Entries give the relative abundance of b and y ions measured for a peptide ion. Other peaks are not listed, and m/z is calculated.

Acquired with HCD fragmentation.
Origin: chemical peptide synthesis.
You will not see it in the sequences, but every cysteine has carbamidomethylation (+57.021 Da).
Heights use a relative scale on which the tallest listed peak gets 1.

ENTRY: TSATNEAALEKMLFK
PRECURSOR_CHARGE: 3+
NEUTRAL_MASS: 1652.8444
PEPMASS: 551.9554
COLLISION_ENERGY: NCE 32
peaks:
147.113 0.405 "y1" | 189.087 0.621 "b2" | 204.136 0.069 "y3^2" | 260.124 0.077 "b3" | 294.181 0.297 "y2" | 398.225 0.039 "y6^2" | 407.265 0.089 "y3" | 454.767 0.072 "y7^2"
490.286 0.105 "y8^2" | 525.804 0.139 "y9^2" | 538.306 0.160 "y4" | 590.326 0.173 "y10^2" | 647.347 0.449 "y11^2" | 666.401 0.193 "y5" | 697.871 0.636 "y12^2" | 733.390 1.000 "y13^2"
776.906 0.558 "y14^2" | 795.443 0.214 "y6" | 908.527 0.225 "y7" | 979.565 0.235 "y8" | 1050.602 0.246 "y9" | 1179.644 0.076 "y10"
//

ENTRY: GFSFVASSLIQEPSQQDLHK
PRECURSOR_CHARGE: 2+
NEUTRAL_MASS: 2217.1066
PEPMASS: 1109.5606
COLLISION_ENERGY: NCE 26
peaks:
205.097 0.033 "b2" | 284.172 0.099 "y2" | 292.129 0.059 "b3" | 397.256 0.065 "y3" | 439.198 0.083 "b4" | 512.283 0.064 "y4" | 538.266 0.106 "b5" | 609.303 0.122 "b6"
640.341 0.075 "y5" | 696.335 0.081 "b7" | 768.400 0.028 "y6" | 783.367 0.057 "b8" | 805.413 0.067 "y14^2" | 840.931 0.107 "y15^2" | 855.432 0.045 "y7" | 890.465 0.084 "y16^2"
896.451 0.116 "b9" | 952.485 1.000 "y8" | 964.000 0.035 "y17^2" | 1007.516 0.060 "y18^2" | 1009.535 0.119 "b10" | 1036.508 0.025 "b19^2" | 1081.527 0.371 "y9" | 1137.594 0.065 "b11"
1209.586 0.433 "y10" | 1266.636 0.150 "b12" | 1322.670 0.555 "y11" | 1435.754 0.186 "y12" | 1522.786 0.248 "y13" | 1609.818 0.251 "y14" | 1680.855 0.279 "y15" | 1779.924 0.039 "y16"
//

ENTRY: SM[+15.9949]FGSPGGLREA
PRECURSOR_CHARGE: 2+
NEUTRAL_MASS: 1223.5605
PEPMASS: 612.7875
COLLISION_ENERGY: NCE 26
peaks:
235.075 0.593 "b2" | 350.193 0.041 "y7^2" | 375.199 0.033 "y3" | 382.143 0.113 "b3" | 439.165 0.049 "b4" | 495.754 0.029 "y10^2" | 526.197 0.156 "b5" | 545.304 0.023 "y5"
569.271 0.028 "y11^2" | 602.326 0.052 "y6" | 699.378 1.000 "y7" | 786.410 0.186 "y8" | 843.432 0.427 "y9" | 990.500 0.846 "y10"
//

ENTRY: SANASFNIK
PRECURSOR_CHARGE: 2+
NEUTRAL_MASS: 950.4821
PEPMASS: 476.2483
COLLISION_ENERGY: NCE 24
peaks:
147.113 0.082 "y1" | 159.076 0.669 "b2" | 260.197 0.049 "y2" | 273.119 0.211 "b3" | 304.674 0.005 "y5^2" | 340.192 0.011 "y6^2" | 344.156 0.128 "b4" | 374.240 0.074 "y3"
397.214 0.197 "y7^2" | 431.188 0.019 "b5" | 432.732 0.037 "y8^2" | 521.308 0.225 "y4" | 578.257 0.001 "b6" | 608.340 0.730 "y5" | 679.377 0.517 "y6" | 692.300 0.006 "b7"
793.420 1.000 "y7" | 805.384 0.014 "b8" | 864.457 0.026 "y8"
//

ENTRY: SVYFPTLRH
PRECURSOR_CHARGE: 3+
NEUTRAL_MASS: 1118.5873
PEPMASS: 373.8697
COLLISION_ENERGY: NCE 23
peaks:
156.077 0.112 "y1" | 187.108 0.203 "b2" | 312.185 0.822 "y5^2" | 350.171 0.020 "b3" | 385.719 0.188 "y6^2" | 425.262 0.051 "y3" | 467.251 0.253 "y7^2" | 497.239 0.009 "b4"
516.785 0.014 "y8^2" | 526.310 0.076 "y4" | 623.362 1.000 "y5" | 770.431 0.025 "y6"
//

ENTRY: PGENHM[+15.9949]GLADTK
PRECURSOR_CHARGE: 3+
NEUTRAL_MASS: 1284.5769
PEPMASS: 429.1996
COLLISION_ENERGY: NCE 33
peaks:
147.113 0.288 "y1" | 155.081 0.122 "b2" | 248.160 1.000 "y2" | 268.117 0.205 "b5^2" | 284.124 0.064 "b3" | 341.634 0.086 "b6^2" | 363.187 0.068 "y3" | 370.145 0.114 "b7^2"
398.167 0.090 "b4" | 426.687 0.065 "b8^2" | 434.225 0.108 "y4" | 444.716 0.046 "y8^2" | 462.206 0.037 "b9^2" | 501.737 0.019 "y9^2" | 519.719 0.122 "b10^2" | 535.226 0.151 "b5"
547.309 0.037 "y5" | 594.769 0.101 "y11^2" | 604.330 0.229 "y6" | 739.283 0.039 "b7" | 751.365 0.043 "y7"
//

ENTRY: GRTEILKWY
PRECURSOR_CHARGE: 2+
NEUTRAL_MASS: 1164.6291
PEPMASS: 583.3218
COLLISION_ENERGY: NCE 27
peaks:
182.081 0.042 "y1" | 214.130 0.011 "b2" | 315.178 0.014 "b3" | 368.160 0.309 "y2" | 399.745 0.021 "b7^2" | 444.220 0.034 "b4" | 492.785 0.653 "b8^2" | 496.255 0.080 "y3"
557.304 0.093 "b5" | 609.340 0.022 "y4" | 670.388 0.355 "b6" | 798.483 1.000 "b7" | 952.514 0.013 "y7" | 984.562 0.016 "b8"
//

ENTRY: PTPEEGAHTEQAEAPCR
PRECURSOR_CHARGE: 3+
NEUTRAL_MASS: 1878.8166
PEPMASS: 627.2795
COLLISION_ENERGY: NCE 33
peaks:
175.119 0.101 "y1" | 199.108 0.403 "b2" | 416.193 0.024 "y7^2" | 432.202 0.141 "y3" | 503.239 0.150 "y4" | 525.230 0.027 "b10^2" | 554.246 0.022 "b5" | 589.260 0.051 "b11^2"
599.767 0.055 "y10^2" | 611.267 0.053 "b6" | 632.282 0.150 "y5" | 663.796 0.069 "y12^2" | 703.319 0.130 "y6" | 728.318 0.176 "y13^2" | 773.344 0.039 "b15^2" | 792.839 0.095 "y14^2"
831.378 0.121 "y7" | 841.365 1.000 "y15^2" | 891.889 0.095 "y16^2" | 960.420 0.108 "y8" | 1061.468 0.104 "y9" | 1198.527 0.039 "y10"
//